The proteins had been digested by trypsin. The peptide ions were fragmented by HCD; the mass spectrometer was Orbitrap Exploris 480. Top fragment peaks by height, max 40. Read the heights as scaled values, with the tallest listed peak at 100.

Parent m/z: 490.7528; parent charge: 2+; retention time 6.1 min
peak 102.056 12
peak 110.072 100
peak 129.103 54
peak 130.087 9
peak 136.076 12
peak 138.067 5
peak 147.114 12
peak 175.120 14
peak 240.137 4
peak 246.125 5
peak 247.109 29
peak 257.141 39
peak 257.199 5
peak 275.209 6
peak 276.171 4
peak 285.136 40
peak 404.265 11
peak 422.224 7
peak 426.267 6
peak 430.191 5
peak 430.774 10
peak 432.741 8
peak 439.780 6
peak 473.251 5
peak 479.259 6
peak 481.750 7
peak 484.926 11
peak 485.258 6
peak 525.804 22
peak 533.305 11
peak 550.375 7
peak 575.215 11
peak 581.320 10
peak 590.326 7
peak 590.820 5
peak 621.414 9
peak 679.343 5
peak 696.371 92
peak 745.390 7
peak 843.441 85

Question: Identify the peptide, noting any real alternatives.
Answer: HFYEKTR
Match probability: 99%
Not ruled out: n/a

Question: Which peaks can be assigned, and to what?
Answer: 102.06 (Imm-E) | 110.07 (Imm-H) | 136.08 (Imm-Y) | 175.12 (y1) | 257.14 (a2) | 276.17 (y2) | 285.14 (b2) | 404.27 (y3) | 422.22 (y6++) | 430.19 (b3-H2O) | 481.75 (prec-H2O++) | 533.31 (y4) | 679.34 (y5-NH3) | 696.37 (y5) | 843.44 (y6)